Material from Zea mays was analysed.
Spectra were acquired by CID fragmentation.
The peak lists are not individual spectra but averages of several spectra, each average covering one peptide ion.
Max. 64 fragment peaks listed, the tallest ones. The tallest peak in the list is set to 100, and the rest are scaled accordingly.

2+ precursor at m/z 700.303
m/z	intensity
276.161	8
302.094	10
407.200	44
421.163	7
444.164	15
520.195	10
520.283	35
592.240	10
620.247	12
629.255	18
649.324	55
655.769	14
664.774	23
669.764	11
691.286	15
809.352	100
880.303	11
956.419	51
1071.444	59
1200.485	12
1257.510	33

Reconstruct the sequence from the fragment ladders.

Neutral precursor mass: 1398.591 Da, from m/z 700.303 at charge 2+.

The y ions, taken from the C-terminus, build up from water plus a proton (19.018):
y2 276.161: +257.143 = tentatively E + K, or R + T, order unknown
y3 407.200: +131.039 = M
y4 520.283: +113.083 = L/I
y5 649.324: +129.041 = E
y ion 809.352: +160.028 = tentatively C + G, order unknown
y ion 956.419: +147.067 = F
y ion 1071.444: +115.025 = D
y ion 1200.485: +129.041 = E
y ion 1257.510: +57.025 = G
Whole peptide (MH+) minus the last y ion: 142.09 = a mass that would fit A + A

b series, read from the N-terminus, beginning at a proton (1.007):
b ion 444.164: +443.157 = residues left unassigned
b ion 880.303: +436.139 = residues left unassigned

Partial sequence: [142.09]GEDF[160.028]ELM[257.143]. L = Leu or Ile.

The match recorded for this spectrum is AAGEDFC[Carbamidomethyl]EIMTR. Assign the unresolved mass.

142.09 = AA (calculated 142.074)
160.028 = C[Carbamidomethyl] (calculated 160.031)
257.143 = TR (calculated 257.149)
Calculated mass 1398.591 Da; observed 1398.591 Da.

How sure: 99%
Explained peaks:
276.161  y2
407.200  y3
520.283  y4
649.324  y5
809.352  y6
956.419  y7
1071.444  y8
1200.485  y9
1257.510  y10
629.255  y10²⁺
664.774  y11²⁺
444.164  b5
880.303  b8
620.247  y10-H2O²⁺
655.769  y11-H2O²⁺
691.286  precursor-H2O²⁺
302.094  internal-GED